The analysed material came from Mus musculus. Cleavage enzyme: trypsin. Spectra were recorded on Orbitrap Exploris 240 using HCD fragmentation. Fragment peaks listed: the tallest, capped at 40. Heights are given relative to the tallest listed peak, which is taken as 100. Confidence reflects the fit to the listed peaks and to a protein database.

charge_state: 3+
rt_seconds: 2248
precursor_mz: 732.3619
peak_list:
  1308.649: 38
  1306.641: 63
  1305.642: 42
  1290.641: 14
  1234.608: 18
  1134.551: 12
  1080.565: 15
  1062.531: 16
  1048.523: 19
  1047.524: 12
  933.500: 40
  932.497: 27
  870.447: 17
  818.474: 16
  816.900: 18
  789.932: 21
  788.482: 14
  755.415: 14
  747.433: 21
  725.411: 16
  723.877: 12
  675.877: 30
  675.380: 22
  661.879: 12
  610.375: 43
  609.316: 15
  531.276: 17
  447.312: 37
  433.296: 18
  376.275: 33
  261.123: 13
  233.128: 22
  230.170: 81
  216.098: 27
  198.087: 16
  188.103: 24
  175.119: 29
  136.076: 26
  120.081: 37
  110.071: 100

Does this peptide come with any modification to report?
Yes. The peptide carries the following: a TMT 6/10/11-plex tag on K17.

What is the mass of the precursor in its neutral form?
Multiplying (m/z − 1.00728) by 3 gives a neutral mass of 2194.064 Da.

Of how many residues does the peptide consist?
Peptide length = 17 residues.

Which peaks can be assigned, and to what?
376.275: y1 +K(tmt); 447.312: y2 +A; 610.375: y3 +Y; 747.433: y4 +H; 818.474: y5 +A; 933.500: y6 +D; 1080.565: y7 +F; 609.316: y8^2 +H; 816.900: y12^2; 216.098: b2 +NT; 198.087: b2-18; 188.103: a2; 110.071: imm H; 120.081: imm F; 136.076: imm Y; 230.170: cleaved tag

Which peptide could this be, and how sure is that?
{"NTFTVAQSEHFDAHYAK(tmt)": "99%"}

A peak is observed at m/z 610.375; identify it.
m/z 610.375 corresponds to y3, i.e. the last 3 residues (YAK), charge 1+.